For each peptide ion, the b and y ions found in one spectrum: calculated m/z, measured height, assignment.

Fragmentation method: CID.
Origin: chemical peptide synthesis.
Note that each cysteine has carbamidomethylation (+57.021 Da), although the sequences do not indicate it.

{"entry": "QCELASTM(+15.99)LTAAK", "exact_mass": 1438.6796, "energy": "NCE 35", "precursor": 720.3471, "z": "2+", "Mz": [289.187,390.235,418.139,503.319,531.223,576.302,602.260,650.354,656.318,689.292,751.402,838.434,909.471,1022.555,1050.459,1151.598,1293.581], "ab": [138,138,69,138,103,34,103,138,138,69,310,999,930,207,34,276,34], "annotation": ["y3","y4","b3","y5","b4","y11++","b5","y6","y12++","b6","y7","y8","y9","y10","b9","y11","b12"]}

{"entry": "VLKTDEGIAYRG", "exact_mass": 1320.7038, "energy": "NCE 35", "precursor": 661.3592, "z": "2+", "Mz": [213.160,232.140,341.255,372.200,395.204,428.742,442.302,466.241,555.283,557.329,579.325,611.825,623.843,636.346,686.372,743.393,765.389,856.477,880.416,927.515,981.464,1090.578,1109.559], "ab": [20,10,30,20,40,10,70,170,999,130,50,140,160,180,70,20,220,70,230,30,589,20,120], "annotation": ["b2","y2","b3","b7++","y3","b8++","b4","y4","y10++","b5","y5","y11++","b11++","y6","b6","b7","y7","b8","y8","b9","y9","b10","y10"]}

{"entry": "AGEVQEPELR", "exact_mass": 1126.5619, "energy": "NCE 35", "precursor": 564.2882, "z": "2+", "Mz": [175.119,258.108,288.203,357.177,386.203,417.246,435.738,485.235,500.259,514.298,528.770,614.278,643.341,771.400,840.373,870.468,953.457], "ab": [30,240,90,310,40,20,80,220,60,999,50,420,729,979,60,220,70], "annotation": ["y1","b3","y2","b4","y6++","y3","y7++","b5","y8++","y4","y9++","b6","y5","y6","b8","y7","b9"]}

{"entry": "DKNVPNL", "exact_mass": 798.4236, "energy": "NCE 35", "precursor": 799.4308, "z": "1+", "Mz": [244.129,246.145,343.198,358.172,442.266,457.241,554.293,556.309,668.336,684.404], "ab": [30,10,460,30,120,999,40,30,80,90], "annotation": ["b2","y2","y3","b3","y4","b4","b5","y5","b6","y6"]}

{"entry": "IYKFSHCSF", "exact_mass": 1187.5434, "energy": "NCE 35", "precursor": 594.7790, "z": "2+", "Mz": [253.118,277.155,388.708,392.658,405.250,413.149,456.705,468.723,512.239,538.237,550.208,552.318,637.240,639.350,776.409,784.308,912.403,936.440,1023.472,1075.467], "ab": [90,140,20,40,50,340,70,40,360,110,999,90,50,50,80,70,80,10,50,20], "annotation": ["y2","b2","b6++","y6++","b3","y3","y7++","b7++","b8++","y8++","y4","b4","y5","b5","b6","y6","y7","b7","b8","y8"]}